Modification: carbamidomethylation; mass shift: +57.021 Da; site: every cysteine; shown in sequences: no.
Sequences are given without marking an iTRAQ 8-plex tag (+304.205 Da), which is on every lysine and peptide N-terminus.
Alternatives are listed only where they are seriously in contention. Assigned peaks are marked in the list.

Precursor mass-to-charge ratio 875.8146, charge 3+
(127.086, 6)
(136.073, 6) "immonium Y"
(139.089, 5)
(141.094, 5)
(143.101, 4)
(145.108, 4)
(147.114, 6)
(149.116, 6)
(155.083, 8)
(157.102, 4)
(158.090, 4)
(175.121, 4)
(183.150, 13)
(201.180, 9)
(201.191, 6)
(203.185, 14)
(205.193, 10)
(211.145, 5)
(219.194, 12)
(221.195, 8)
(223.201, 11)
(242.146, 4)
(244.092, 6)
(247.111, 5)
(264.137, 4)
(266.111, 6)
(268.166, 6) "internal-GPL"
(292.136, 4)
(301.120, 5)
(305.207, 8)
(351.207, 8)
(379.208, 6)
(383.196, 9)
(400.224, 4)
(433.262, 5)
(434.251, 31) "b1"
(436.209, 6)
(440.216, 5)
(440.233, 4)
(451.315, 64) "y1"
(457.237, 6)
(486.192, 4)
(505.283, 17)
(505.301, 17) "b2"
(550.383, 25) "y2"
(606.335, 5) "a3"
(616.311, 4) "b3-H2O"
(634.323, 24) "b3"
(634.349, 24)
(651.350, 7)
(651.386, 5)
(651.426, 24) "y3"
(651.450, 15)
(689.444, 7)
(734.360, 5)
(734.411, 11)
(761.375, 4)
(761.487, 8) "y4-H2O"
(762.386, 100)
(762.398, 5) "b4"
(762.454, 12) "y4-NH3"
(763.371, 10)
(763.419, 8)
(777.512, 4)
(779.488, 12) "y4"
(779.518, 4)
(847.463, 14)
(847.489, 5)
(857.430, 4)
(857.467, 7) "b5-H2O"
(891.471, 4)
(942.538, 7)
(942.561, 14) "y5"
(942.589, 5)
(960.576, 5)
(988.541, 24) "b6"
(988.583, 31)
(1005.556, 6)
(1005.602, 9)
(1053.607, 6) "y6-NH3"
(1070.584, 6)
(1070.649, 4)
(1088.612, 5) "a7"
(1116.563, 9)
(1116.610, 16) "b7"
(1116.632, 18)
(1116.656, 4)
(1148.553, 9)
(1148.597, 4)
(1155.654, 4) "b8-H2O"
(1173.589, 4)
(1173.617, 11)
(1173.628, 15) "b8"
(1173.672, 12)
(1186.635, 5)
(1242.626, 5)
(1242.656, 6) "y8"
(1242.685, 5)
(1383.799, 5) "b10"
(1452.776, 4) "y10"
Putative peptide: EAEQLLQGPLGDQYQTVK
ID confidence: 0.99
Mods: only the fixed ones; Formula: C102[13C]14H189N29[15N]2O37; Calculated mass: 2624.4271 Da; Explained intensity: 35%; Backbone bonds with an ion: 13 of 17; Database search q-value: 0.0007; Protein match: Laminin subunit beta 2 (LAMB2, A0ABI8ASV9); Position in protein: 1700-1717; Protein's organism: Felis catus

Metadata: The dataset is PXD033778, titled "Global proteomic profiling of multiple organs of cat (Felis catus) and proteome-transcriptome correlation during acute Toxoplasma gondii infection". Species sampled: Felis catus. Sample conditions: time: 7 days post-infection. The peptides result from digestion with trypsin. Acquisition was done on TripleTOF 5600.